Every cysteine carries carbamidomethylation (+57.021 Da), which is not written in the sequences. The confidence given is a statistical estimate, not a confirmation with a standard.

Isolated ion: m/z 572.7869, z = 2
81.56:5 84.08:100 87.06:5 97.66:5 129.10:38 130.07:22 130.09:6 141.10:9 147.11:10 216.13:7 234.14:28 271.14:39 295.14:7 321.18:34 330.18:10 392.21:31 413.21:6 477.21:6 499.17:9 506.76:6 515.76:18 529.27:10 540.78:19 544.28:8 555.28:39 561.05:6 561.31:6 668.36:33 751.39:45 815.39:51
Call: SK[GG]M[Oxidation]IYASSK - very high
PTMs: a diglycine remnant of ubiquitin on K2 and oxidation on M3; Theoretical neutral mass: 1143.5594 Da; Backbone bonds with an ion: 8 of 8; Observed mass: 1143.559 Da; Residues whose order the peaks leave open: none
Assigned peaks: 84.08 Imm-K-NH3; 129.10 y1-H2O; 130.09 y1-NH3; 147.11 y1; 216.13 y2-H2O; 234.14 y2; 321.18 y3; 330.18 b2; 392.21 y4; 413.21 b3-CH4SO; 477.21 b3; 529.27 y8 2+; 540.78 precursor-CH4SO 2+; 555.28 y5; 668.36 y6; 751.39 y7-CH4SO; 815.39 y7

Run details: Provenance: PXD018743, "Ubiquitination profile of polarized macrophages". Biological source: Mus musculus. Sample conditions: material: macrophages; treatment: vehicle (PBS); extract: K-ε-GG ubiquitin remnant peptide enrichment. The proteins had been digested by trypsin. Peptides were fragmented with HCD and the spectra were recorded on Q Exactive.